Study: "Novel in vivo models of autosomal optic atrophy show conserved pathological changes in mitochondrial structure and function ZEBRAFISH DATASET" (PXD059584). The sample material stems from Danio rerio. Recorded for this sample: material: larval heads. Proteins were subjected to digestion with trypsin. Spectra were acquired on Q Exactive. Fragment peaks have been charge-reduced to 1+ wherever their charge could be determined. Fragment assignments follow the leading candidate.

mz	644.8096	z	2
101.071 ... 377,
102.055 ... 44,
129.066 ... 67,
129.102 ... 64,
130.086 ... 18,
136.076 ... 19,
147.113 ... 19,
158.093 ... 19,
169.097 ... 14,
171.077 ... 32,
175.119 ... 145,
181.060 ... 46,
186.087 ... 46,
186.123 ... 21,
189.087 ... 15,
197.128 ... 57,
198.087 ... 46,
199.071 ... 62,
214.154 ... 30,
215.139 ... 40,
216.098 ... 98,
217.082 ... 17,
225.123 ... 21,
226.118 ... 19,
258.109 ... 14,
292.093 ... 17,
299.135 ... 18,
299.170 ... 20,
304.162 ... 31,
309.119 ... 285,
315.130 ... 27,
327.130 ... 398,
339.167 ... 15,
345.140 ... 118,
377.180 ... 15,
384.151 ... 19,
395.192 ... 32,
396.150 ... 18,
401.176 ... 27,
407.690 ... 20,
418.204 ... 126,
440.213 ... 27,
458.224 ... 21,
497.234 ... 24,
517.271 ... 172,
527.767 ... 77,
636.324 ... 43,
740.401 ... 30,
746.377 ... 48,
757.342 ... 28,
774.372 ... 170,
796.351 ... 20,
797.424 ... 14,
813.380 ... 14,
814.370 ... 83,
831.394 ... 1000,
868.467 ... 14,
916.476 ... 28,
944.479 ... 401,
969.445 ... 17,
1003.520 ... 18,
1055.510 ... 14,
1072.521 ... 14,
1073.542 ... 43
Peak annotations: 175.119 y1, 304.162 y2, 418.204 y3, 517.271 y4, 774.372 y6, 831.394 y7, 944.479 y8, 217.082 b2, 345.140 b3, 458.224 b4, 158.093 y1-NH3, 401.176 y3-NH3, 757.342 y6-NH3, 813.380 y7-H2O, 814.370 y7-NH3, 407.690 y7-NH3++, 1055.510 y9-NH3, 527.767 y9-H2O++, 199.071 b2-H2O, 327.130 b3-H2O, 440.213 b4-H2O, 497.234 b5-H2O, 102.055 a1, 189.087 a2, 186.087 internal-GQ, 198.087 internal-SQ-H2O, 216.098 internal-SQ, 258.109 internal-QE, 299.170 internal-QLG, 315.130 internal-GQE, 101.071 Imm-Q
Interpretation: ESQLGQEVNER
Certainty: near certain, 99%
Molecular formula: C51H85N17O22
Mass error: -0.7 ppm
Intensity explained: 76%
Cleavages seen: 8 of 10
Neutral mass: 1287.605 Da